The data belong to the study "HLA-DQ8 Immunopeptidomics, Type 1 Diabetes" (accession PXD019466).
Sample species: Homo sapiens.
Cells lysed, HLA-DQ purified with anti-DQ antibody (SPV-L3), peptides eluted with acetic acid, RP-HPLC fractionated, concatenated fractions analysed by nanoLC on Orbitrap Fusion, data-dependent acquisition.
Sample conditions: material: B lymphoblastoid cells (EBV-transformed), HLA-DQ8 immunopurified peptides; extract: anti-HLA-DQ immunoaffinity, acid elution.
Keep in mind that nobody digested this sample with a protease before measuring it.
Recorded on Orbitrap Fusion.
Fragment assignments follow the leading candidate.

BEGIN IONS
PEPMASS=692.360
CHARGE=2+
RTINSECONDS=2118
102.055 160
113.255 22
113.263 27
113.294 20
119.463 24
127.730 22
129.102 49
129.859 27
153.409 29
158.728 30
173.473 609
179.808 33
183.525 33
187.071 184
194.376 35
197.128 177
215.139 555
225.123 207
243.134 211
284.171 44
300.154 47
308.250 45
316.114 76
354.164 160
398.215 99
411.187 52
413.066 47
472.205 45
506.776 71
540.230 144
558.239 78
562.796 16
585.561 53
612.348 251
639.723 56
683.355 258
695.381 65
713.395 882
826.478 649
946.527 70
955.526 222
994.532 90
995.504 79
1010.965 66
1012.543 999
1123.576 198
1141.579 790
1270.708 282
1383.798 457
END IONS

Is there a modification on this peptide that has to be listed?
Nope.

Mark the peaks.
284.171 y2 +HK | 398.215 y3 +N | 612.348 y5 +TL | 713.395 y6 +T | 826.478 y7 +I | 955.526 y8 +E | 1012.543 y9 +G | 506.776 y9^2+ | 1141.579 y10 +E | 243.134 b2 +EL | 558.239 b5 +EGE | 129.102 y1-18 | 695.381 y6-18 | 994.532 y9-18 | 995.504 y9-17 | 1123.576 y10-18 | 225.123 b2-18 | 354.164 b3-18 | 411.187 b4-18 | 540.230 b5-18 | 102.055 a1 | 215.139 a2 | 683.355 p-18^2+ | 187.071 int(EG) | 300.154 int(LEG) | 316.114 int(EGE)

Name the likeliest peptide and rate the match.
  ELEGEITTLNHK [confident]